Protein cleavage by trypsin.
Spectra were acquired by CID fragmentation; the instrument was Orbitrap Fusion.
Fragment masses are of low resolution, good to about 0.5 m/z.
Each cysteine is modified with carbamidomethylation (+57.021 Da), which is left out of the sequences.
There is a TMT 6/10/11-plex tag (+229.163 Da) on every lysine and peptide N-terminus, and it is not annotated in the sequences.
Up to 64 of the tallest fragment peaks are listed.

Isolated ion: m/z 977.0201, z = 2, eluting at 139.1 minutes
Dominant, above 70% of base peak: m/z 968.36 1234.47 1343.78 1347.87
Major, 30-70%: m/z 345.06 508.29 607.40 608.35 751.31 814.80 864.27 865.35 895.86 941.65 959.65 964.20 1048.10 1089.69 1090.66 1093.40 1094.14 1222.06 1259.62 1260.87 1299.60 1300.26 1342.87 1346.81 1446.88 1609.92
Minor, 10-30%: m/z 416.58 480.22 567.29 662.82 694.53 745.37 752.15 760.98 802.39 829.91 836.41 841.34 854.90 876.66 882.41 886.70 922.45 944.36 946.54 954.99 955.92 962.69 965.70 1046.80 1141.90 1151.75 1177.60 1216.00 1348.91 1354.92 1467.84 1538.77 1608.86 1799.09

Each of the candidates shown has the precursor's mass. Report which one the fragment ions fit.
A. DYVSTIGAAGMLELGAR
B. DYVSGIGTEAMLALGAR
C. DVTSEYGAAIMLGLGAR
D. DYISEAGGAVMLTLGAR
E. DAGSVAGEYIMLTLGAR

The answer is B, DYVSGIGTEAMLALGAR. Matched b and y ions stand at 9 for A, 13 for B, 4 for C, 7 for D and 4 for E.

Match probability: 0.99
Identified fragments:
416.58  y4
802.39  y8
1089.69  y11 +GTE
1259.62  y13 +GI
1346.81  y14 +S
1608.86  y16 +YV
345.06  b1 +D
508.29  b2 +Y
607.40  b3 +V
694.53  b4 +S
751.31  b5 +G
864.27  b6 +I
1151.75  b9 +GTE
480.22  a2
836.41  a6
968.36  precursor-H2O^2
752.15  b5 13C
865.35  b6 13C
1090.66  y11 13C